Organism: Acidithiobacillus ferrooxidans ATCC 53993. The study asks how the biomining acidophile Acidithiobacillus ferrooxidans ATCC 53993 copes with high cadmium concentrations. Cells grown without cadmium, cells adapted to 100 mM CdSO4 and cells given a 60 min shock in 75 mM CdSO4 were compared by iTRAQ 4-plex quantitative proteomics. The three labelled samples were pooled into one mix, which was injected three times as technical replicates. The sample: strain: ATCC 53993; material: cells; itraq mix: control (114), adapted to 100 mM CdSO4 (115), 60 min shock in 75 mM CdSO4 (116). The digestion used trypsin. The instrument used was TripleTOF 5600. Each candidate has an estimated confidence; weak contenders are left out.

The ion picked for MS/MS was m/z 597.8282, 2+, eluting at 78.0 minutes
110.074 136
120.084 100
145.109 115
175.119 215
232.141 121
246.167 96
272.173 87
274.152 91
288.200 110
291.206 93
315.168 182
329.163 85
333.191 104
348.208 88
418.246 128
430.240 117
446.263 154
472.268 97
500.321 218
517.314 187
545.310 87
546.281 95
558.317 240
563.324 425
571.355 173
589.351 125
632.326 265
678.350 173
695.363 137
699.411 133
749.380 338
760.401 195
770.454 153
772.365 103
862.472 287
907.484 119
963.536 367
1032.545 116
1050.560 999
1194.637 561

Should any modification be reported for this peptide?
Yes, it has an iTRAQ 4-plex tag on the N-terminus.

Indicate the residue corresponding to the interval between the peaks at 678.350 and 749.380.
Difference 71.030, in line with alanine (A) (residue mass 71.037).

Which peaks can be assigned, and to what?
175.119 (y1), 288.200 (y2), 563.324 (y4), 678.350 (y5), 749.380 (y6), 862.472 (y7), 963.536 (y8), 232.141 (b1), 333.191 (b2), 446.263 (b3), 517.314 (b4), 632.326 (b5), 760.401 (b6), 418.246 (y3-NH3), 145.109 (whole tag)

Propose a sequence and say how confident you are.
[iTRAQ4plex]-STLADQFIR, 0.99